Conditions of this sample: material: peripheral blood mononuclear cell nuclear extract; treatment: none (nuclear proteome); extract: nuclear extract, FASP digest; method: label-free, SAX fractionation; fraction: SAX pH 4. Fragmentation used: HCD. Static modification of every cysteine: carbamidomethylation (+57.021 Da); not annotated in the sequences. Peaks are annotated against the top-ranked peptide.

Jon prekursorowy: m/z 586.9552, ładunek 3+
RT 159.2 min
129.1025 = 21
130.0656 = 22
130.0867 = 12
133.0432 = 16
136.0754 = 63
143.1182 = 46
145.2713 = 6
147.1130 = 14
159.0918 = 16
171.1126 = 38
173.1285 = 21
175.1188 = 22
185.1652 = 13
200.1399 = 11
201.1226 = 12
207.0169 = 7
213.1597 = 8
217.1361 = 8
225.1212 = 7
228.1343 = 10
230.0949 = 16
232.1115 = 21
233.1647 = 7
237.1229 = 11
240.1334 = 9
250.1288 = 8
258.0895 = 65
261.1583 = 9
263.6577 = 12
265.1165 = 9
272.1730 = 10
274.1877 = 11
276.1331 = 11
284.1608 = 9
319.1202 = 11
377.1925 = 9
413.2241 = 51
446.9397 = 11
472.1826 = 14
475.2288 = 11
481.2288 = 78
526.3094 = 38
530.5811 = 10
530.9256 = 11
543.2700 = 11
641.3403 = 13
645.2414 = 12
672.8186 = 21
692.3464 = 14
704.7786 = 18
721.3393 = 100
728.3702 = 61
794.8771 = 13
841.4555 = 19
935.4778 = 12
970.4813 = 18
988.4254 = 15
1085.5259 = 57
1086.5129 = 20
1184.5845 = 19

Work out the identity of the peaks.
175.1188: y1, 413.2241: y3, 526.3094: y4, 263.6577: y4^2+, 641.3403: y5, 728.3702: y6, 841.4555: y7, 970.4813: y8, 1085.5259: y9, 543.2700: y9^2+, 1184.5845: y10, 672.8186: y11^2+, 721.3393: y12^2+, 481.2288: y12^3+, 794.8771: y13^2+, 171.1126: b2, 143.1182: a2, 173.1285: int(LS-CO), 201.1226: int(LS), 230.0949: int(PC-CO), 233.1647: int(LF-CO), 258.0895: int(PC), 261.1583: int(LF), 472.1826: int(PCVD), 133.0432: imm. C(cam)

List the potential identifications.
GLFPCVDELSDIHTR
Estimated probability: 0.99
Not ruled out: none in contention